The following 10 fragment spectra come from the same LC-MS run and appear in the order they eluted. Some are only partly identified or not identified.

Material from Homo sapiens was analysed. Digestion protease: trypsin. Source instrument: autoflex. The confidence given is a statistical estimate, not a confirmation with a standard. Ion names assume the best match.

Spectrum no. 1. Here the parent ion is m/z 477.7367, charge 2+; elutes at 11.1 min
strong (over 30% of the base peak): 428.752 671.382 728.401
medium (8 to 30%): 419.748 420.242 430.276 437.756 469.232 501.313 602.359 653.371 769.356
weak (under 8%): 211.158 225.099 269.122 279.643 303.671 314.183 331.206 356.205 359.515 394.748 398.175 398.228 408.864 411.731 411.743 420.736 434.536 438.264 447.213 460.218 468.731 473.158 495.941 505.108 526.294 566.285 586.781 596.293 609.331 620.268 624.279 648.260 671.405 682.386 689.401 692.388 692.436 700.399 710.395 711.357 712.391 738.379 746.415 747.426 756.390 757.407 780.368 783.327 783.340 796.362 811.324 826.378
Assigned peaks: y3+ +GVR 331.21 | y4+ +V 430.28 | y5+ +A 501.31 | y6+ +T 602.36 | y7+ +S[+79.9663] 769.36 | y8+ +G 826.38 | b6+ 624.28 | b8+ +GV 780.37 | y3-NH3+ 314.18 | y7-H3PO4+ 671.38 | y8-H3PO4+ 728.40 | b6-H3PO4+ 526.29 | b8-H3PO4+ 682.39 | parent-H3PO4++ 428.75 | parent-H2O++ 468.73 | parent-NH3++ 469.23
Plausible peptides:
1) KGS[+79.9663]TAVGVR | 98%
Bond coverage: 7 of 8 | Observed mass: 953.459 Da | Order not fixed by the main ion series: G7-V8

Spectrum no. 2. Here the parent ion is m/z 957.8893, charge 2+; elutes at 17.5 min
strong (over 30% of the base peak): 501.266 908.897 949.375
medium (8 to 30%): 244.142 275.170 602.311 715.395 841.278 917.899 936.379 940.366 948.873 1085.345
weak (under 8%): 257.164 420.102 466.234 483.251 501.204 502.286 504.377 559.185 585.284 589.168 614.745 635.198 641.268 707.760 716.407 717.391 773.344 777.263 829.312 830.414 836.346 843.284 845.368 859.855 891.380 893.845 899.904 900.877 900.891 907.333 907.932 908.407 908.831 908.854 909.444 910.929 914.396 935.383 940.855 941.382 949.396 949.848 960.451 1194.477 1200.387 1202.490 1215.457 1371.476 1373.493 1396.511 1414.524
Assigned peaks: y2+ +QK 275.17 | y4+ +PE 501.27 | y5+ +T 602.31 | y6+ +L 715.40 | y7+ +D 830.41 | b2+ +SR 244.14 | b7+ 841.28 | b9+ +DE 1085.35 | b10+ +D 1200.39 | b12+ +LT 1414.52 | b12++ 707.76 | y4-H2O+ 483.25 | y5-NH3+ 585.28 | b11-H3PO4+ 1215.46 | b12-H2O+ 1396.51 | parent-H3PO4++ 908.90 | parent-H2O++ 948.87 | parent-NH3++ 949.38
Plausible peptides:
1) SRS[+79.9663]SNNDDEDLTPEQK | 40%
2) SRSS[+79.9663]NNDDEDLTPEQK | 35%
3) S[+79.9663]RSSNNDDEDLTPEQK | 15%
The site of the modification is ambiguous.
Observed mass: 1913.764 Da

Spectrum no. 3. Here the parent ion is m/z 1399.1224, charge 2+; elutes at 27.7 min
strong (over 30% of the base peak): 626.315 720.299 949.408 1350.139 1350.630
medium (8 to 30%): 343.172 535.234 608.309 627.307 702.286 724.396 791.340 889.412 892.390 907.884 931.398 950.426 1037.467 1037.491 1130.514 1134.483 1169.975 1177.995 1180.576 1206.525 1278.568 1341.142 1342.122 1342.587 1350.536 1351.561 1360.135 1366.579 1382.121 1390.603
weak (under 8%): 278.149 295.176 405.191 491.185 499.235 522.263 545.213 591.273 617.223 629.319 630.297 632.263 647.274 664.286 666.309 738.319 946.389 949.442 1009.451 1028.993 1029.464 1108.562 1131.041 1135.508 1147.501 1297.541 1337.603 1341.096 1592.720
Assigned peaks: y3+ +EEK 405.19 | y6+ +GEE 720.30 | y7+ +A 791.34 | y8+ +T 892.39 | y9+ +G 949.41 | y11+ +GQ 1134.48 | y20++ 1037.49 | y22++ +NS[+79.9663] 1178.00 | y25++ +TVE 1342.59 | b8+ 949.44 | b10+ +QE 1206.53 | y6-H2O+ 702.29 | y9-H2O+ 931.40 | b6-H3PO4+ 626.32 | b10-H3PO4+ 1108.56 | parent-H3PO4++ 1350.14 | parent-NH3++ 1390.60 | parent-H3PO4++ 13C 1350.63
Plausible peptides:
1) LTVENS[+79.9663]PKQEAGISEGQGTAGEEEEK | 85%
2) something else | 15%
Bond coverage: 11 of 25 | Observed mass: 2796.230 Da | Order not fixed by the main ion series: T2-E4, N5-S6, P7-K8, Q9-E10, A11-E15, G16-Q17, G21-E23, E24-K26

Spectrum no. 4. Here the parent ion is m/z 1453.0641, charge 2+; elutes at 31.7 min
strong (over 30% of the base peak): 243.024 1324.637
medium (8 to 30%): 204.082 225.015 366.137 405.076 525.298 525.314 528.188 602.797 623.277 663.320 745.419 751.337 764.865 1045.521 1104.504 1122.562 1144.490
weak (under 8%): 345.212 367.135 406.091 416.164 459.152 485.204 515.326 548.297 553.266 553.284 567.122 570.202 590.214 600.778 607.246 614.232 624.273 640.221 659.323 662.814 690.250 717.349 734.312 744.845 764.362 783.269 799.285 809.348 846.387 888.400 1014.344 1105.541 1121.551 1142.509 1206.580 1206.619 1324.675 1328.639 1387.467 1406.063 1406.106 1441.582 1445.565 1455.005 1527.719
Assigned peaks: y3+ +PTK 345.21 | y5+ +PT[+79.9663] 623.28 | y6+ +Q 751.34 | y9+ +PMY 1142.51 | y5-H3PO4+ 525.30 | y6-NH3+ 734.31 | b7-H2O+ 614.23
Plausible peptides:
1) GSGTEEANEDMEEQQQPMYQPT[+79.9663]PTK | 60%
2) something else | 40%
Observed mass: 2904.114 Da

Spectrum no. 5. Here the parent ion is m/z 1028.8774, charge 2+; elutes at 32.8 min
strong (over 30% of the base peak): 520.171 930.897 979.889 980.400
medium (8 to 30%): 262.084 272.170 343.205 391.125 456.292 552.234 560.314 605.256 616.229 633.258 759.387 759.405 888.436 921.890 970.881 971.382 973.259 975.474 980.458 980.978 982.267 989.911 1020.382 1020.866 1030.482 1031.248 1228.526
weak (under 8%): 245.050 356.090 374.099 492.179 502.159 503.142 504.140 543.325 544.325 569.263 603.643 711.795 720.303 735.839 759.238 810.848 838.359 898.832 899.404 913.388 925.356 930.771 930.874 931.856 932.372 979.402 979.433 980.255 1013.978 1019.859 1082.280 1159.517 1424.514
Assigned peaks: y2+ +PR 272.17 | y3+ +A 343.21 | y4+ +L 456.29 | y5+ +S 543.33 | y7+ +SE 759.41 | y8+ +E 888.44 | y9+ +S 975.47 | y12+ +S[+79.9663]S[+79.9663]D 1424.51 | b2+ +M[+15.9949]N 262.08 | b3+ +E 391.13 | b4+ +E 520.17 | b5+ +I 633.26 | b8+ +S[+79.9663]S[+79.9663]D 1082.28 | y11-H3PO4+ 1159.52 | y13-H3PO4++ 720.30 | b3-NH3+ 374.10 | b4-H2O+ 502.16 | b4-NH3+ 503.14 | b5-NH3+ 616.23 | a4+ 492.18 | a5+ 605.26 | parent-H3PO4++ 979.89 | parent-H2O++ 1019.86 | parent-NH3++ 1020.38
Plausible peptides:
1) M[+15.9949]NEEIS[+79.9663]S[+79.9663]DSESESLAPR | 98%
Bond coverage: 11 of 16 | Observed mass: 2055.740 Da | Order not fixed by the main ion series: M1-N2, S6-D8, S11-E12, P16-R17

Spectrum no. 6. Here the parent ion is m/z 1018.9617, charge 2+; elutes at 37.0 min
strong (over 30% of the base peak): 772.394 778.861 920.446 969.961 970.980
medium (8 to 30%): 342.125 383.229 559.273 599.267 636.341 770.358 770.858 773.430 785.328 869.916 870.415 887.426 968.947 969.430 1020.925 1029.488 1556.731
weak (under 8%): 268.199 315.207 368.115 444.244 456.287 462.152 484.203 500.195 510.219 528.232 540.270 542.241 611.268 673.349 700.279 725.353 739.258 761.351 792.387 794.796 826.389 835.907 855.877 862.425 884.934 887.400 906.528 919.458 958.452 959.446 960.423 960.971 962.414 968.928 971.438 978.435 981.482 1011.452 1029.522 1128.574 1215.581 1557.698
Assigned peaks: y6+ 772.39 | y7+ +D 887.43 | y8+ +A 958.45 | y9+ +A 1029.49 | y10+ +V 1128.57 | y11+ +S 1215.58 | y14+ +PED 1556.73 | y14++ 778.86 | b3+ +S[+79.9663]LS 368.12 | y14-NH3++ 770.36 | y15-H2O++ 826.39 | y16-H2O++ 869.92 | y16-NH3++ 870.42 | b4-H3PO4+ 383.23 | b10-H3PO4+ 981.48 | parent-H3PO4++ 969.96 | int PEDSV 528.23 | int PEDSVA 599.27 | y14-NH3++ 13C 770.86
Plausible peptides:
1) S[+79.9663]LSIPEDSVAADPQKEDR | 45%
2) SLS[+79.9663]IPEDSVAADPQKEDR | 45%
The site of the modification is ambiguous.
Observed mass: 2035.909 Da

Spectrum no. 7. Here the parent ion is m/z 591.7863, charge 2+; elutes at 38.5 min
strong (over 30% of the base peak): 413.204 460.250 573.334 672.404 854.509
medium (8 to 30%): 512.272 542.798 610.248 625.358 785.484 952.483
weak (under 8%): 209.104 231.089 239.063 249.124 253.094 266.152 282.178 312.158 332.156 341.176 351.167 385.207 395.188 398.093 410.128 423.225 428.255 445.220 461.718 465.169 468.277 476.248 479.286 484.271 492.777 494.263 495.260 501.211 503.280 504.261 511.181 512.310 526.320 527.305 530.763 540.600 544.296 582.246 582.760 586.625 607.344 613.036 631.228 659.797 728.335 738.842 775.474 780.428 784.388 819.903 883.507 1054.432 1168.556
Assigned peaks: y4+ 460.25 | y5+ +I 573.33 | y6+ +V 672.40 | y7+ +L 785.48 | y8+ +S[+79.9663] 952.48 | b3+ +TES[+79.9663] 398.09 | b4+ +L 511.18 | b5+ +V 610.25 | y8-H3PO4+ 854.51 | b4-H3PO4+ 413.20 | b5-H3PO4+ 512.27 | b6-H3PO4+ 625.36 | parent-H3PO4++ 542.80 | int ES[+79.9663]L 410.13
Plausible peptides:
1) TES[+79.9663]LVIPSTR | 99%
Bond coverage: 5 of 9 | Observed mass: 1181.558 Da | Order not fixed by the main ion series: T1-E2, P7-R10

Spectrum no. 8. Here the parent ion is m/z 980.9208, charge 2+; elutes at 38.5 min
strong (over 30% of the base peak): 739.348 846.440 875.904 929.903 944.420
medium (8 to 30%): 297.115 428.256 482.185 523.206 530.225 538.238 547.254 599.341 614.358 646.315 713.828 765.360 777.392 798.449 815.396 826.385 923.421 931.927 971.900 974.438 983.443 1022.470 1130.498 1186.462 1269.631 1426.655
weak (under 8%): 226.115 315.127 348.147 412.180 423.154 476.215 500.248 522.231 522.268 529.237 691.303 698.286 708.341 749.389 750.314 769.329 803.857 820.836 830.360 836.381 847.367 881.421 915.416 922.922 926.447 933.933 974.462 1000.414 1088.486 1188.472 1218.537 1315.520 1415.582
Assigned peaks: y6+ 698.29 | y7+ +A 769.33 | y10+ +SSG 1000.41 | y12+ +GE 1186.46 | y13+ +E 1315.52 | b5+ 547.25 | b6+ +V 646.32 | y9-H3PO4+ 815.40 | y12-H3PO4+ 1088.49 | b5-H2O+ 529.24 | b5-NH3+ 530.23 | parent-H3PO4++ 931.93 | parent-H2O++ 971.90
Plausible peptides:
1) QAAFEVEGESSGAGLS[+79.9663]ADR | 90%
Bond coverage: 6 of 18 | Observed mass: 1959.827 Da | Order not fixed by the main ion series: Q1-E5, G8-E9, S10-G12, G14-R19

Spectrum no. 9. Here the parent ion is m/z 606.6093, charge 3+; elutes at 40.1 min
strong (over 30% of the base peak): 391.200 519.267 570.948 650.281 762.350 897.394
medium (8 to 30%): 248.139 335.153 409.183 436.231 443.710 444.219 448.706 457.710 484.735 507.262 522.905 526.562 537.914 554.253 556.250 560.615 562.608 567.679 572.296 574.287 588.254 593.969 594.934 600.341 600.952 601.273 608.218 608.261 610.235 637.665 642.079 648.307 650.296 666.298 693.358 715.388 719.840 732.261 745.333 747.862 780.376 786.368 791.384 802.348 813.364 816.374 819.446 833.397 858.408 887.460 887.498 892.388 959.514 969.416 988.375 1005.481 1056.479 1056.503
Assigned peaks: y2+ +C[+57.0215]R 335.15 | y4+ +LA 519.27 | y5+ +E 648.31 | y6+ +N 762.35 | y7+ +A 833.40 | y9+ +TA 1005.48 | b5+ 666.30 | b6+ +F 813.36 | b7++ +T 457.71 | b9+ +AA 1056.48 | b11++ +NE 650.30 | y6-NH3+ 745.33 | y7-NH3+ 816.37 | y8-H2O++ 443.71 | b6-H3PO4+ 715.39 | b7-NH3+ 897.39 | b7-H2O++ 448.71 | b8-H3PO4+ 887.46 | b13-H3PO4++ 693.36 | parent-NH3+++ 600.95 | int FTAA 391.20
Plausible peptides:
1) RLS[+79.9663]TQFTAANELAC[+57.0215]R | 75%
2) RLST[+79.9663]QFTAANELAC[+57.0215]R | 25%
The site of the modification is ambiguous.
Observed mass: 1816.806 Da

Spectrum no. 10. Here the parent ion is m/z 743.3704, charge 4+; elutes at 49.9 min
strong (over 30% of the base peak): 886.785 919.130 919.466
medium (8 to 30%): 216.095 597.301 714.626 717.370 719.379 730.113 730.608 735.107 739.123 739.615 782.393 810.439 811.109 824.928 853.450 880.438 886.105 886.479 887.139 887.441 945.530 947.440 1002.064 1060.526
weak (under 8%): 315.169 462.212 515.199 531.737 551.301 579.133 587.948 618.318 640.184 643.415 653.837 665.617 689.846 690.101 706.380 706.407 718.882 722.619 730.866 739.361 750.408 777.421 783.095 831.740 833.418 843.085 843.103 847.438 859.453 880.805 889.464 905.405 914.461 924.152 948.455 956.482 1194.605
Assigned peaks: y4+ 462.21 | y5+ +R 618.32 | y8+ +DVD 947.44 | y9+ +I 1060.53 | y15++ 824.93 | y17++ +LK 945.53 | y18++ +I 1002.06 | y22+++ 843.10 | y23+++ +E 886.11 | y24+++ +V 919.13 | b2+ +SQ 216.10 | b3+ +V 315.17 | y12-NH3++ 689.85 | parent-H3PO4++++ 718.88 | parent-NH3++++ 739.12 | y24+++ 13C 919.47
Plausible peptides:
1) SQVET[+79.9663]DDLILKPGVVHVIDVDRGEEK | 80%
2) S[+79.9663]QVETDDLILKPGVVHVIDVDRGEEK | 5%
The site of the modification is ambiguous.
Observed mass: 2969.452 Da